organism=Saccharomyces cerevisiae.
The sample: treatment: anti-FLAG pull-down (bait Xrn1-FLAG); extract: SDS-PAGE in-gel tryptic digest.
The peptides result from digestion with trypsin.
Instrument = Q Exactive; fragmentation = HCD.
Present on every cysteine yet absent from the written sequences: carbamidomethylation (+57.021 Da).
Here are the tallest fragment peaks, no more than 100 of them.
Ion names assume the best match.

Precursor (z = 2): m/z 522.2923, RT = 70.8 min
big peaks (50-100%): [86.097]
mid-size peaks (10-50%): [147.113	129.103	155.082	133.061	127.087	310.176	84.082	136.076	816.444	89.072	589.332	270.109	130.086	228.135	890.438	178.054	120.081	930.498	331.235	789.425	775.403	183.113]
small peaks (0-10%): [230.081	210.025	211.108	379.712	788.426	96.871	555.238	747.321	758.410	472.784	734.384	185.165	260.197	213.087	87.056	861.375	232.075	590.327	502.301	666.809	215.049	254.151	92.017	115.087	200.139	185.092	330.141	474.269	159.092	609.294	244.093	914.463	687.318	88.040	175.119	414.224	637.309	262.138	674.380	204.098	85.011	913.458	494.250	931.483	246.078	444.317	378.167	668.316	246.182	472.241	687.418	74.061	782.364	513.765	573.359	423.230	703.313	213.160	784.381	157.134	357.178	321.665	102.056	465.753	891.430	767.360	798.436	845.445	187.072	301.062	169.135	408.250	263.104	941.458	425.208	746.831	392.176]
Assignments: 84.082 = immonium K-17, 86.097 = immonium L/I, 87.056 = immonium N, 102.056 = immonium E, 129.103 = y1-18, 130.086 = y1-17, 147.113 = y1, 200.139 = a2, 211.108 = b2-17, 228.135 = b2, 260.197 = y2, 331.235 = y3, 357.178 = b3, 444.317 = y4, 465.753 = y8(2+), 573.359 = y5, 767.360 = b7-17, 784.381 = b7, 798.436 = y7-18, 816.444 = y7, 913.458 = y8-17, 914.463 = y8-17 13C, 930.498 = y8
Candidate: LNENEIAIK
Conf.: 99%
Alternatives: -
Modifications: none
Intensity explained: 36%
Backbone bonds with an ion: 8 of 8
Taxon: Saccharomyces cerevisiae
Observed mass: 1042.570 Da
Another precursor seems to contribute: GPDWSGNAIK (2+), giving 155.082 = b2, 270.109 = b3, 502.301 = y5, 589.332 = y6, 890.438 = y8